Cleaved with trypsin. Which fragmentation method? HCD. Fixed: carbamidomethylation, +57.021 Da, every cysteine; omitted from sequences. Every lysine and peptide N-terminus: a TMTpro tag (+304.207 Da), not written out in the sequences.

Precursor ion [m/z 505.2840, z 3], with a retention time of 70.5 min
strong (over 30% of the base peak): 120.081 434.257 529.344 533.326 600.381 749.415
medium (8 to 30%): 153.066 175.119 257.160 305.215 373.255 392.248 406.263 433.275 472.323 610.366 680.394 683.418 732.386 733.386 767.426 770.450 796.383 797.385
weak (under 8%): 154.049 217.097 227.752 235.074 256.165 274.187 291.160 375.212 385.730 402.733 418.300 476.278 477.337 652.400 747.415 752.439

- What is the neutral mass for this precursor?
  1512.830 Da [(m/z − 1.00728) × 3].

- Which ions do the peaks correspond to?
  175.119  y1 +R
274.187  y2 +V
373.255  y3 +V
472.323  y4 +V
529.344  y5 +G
600.381  y6 +A
747.415  y7 +M[Oxidation]
434.257  b1 +E
533.326  b2 +V
680.394  b3 +F
767.426  b4 +S
257.160  y2-17
683.418  y7-64
770.450  y8-64
749.415  b4-18
406.263  a1
652.400  a3
235.074  int(SM[Oxidation])
256.165  int(GVV)
120.081  F immonium
305.215  intact tag

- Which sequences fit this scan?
  1. EVFSM[Oxidation]AGVVVR	confident, 99%